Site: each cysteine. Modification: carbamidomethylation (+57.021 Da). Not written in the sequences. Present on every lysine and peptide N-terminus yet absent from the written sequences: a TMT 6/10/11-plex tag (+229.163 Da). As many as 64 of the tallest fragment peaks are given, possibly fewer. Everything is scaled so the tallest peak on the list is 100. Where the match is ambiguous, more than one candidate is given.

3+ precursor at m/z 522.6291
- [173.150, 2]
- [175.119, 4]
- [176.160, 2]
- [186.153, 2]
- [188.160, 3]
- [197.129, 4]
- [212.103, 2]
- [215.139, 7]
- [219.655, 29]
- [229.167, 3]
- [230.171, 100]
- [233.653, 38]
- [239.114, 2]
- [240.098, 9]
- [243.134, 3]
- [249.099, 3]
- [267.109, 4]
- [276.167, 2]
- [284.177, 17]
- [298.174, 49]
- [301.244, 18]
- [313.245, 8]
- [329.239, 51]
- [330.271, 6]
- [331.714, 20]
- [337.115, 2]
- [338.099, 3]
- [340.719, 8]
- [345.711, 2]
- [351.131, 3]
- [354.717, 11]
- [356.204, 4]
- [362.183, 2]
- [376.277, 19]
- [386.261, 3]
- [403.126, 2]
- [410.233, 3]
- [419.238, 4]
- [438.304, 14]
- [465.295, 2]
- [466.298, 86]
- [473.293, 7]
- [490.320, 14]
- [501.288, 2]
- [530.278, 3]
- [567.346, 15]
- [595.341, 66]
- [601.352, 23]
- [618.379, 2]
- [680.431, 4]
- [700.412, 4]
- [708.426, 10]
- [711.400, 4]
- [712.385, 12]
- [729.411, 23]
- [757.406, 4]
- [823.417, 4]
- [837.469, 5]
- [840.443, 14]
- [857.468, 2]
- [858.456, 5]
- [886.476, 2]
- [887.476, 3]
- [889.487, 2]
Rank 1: VHELEQ[-17.0265]QNK (prob. 0.70)
What each peak is: internal Q[-17.0265]Q-CO at 212.103; internal EL-CO at 215.139; cleaved tag at 230.171; b2(2+) at 233.653; internal HE-CO at 239.114; internal Q[-17.0265]Q at 240.098; internal EL at 243.134; internal HE-H2O at 249.099; internal HE at 267.109; b3(2+) at 298.174; a1 at 301.244; b1 at 329.239; b4-H2O(2+) at 345.711; b4(2+) at 354.717; y1 at 376.277; b5-H2O(2+) at 410.233; b5(2+) at 419.238; a2 at 438.304; b2 at 466.298; y2-NH3 at 473.293; y2 at 490.320; a3 at 567.346; b3 at 595.341; y3-NH3 at 601.352; y3 at 618.379; a4 at 680.431; b4 at 708.426; y4-H2O at 711.400; y4-NH3 at 712.385; y4 at 729.411; b5 at 837.469; y5-H2O at 840.443; y5 at 858.456

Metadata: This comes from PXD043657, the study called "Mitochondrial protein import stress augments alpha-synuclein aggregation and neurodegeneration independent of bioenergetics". The sample under study is from Mus musculus. Conditions of this sample: material: spinal cord, Triton X-100 insoluble fraction; extract: 0.5% Triton X-100 insoluble fraction. The digestion used trypsin. The instrument in this experiment was Orbitrap Fusion Lumos.